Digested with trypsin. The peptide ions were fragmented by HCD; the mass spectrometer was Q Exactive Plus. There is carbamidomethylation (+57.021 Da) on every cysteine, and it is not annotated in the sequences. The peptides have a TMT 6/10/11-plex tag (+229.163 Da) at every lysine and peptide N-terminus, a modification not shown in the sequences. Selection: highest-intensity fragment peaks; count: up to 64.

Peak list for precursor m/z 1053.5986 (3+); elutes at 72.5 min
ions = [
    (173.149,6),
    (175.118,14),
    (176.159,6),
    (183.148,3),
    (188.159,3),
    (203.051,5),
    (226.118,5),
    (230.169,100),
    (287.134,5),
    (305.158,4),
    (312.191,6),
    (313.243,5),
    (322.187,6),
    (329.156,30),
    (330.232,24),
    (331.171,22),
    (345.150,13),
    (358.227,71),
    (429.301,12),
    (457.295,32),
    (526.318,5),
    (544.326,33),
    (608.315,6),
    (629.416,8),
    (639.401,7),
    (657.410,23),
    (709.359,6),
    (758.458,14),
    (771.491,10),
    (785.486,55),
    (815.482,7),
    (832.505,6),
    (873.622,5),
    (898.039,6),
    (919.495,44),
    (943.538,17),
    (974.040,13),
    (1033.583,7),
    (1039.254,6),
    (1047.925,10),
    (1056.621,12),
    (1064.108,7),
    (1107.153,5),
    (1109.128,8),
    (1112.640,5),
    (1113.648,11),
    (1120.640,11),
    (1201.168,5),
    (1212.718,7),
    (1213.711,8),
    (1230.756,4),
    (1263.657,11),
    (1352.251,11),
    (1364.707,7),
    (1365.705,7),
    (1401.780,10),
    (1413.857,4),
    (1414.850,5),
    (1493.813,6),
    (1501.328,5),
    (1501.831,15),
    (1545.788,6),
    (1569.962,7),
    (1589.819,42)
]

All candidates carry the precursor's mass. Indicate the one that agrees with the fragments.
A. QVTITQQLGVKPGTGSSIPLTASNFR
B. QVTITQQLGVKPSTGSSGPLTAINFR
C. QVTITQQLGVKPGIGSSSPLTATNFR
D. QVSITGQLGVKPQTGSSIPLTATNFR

D, i.e. QVSITGQLGVKPQTGSSIPLTATNFR.

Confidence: 99%
Peak identities:
y1	175.118
y2	322.187
y5	608.315
y6	709.359
y8	919.495
y12	1263.657
y13	1364.707
y15	1589.819
y16^2	974.040
y21^2	1201.168
b1	358.227
b2	457.295
b3	544.326
b4	657.410
b5	758.458
b6	815.482
b7	943.538
b8	1056.621
b9	1113.648
b10	1212.718
b11	1569.962
b11^2	785.486
b13^2	898.039
b17^2	1064.108
b18^2	1120.640
y2-NH3	305.158
b3-H2O	526.318
b4-H2O	639.401
a1	330.232
a2	429.301
a4	629.416
prec-NH3^3	1047.925
internal-PQ	226.118
internal-TGQ	287.134
internal-PLT	312.191
intact tag	230.169
b10 isotope	1213.711
y13 isotope	1365.705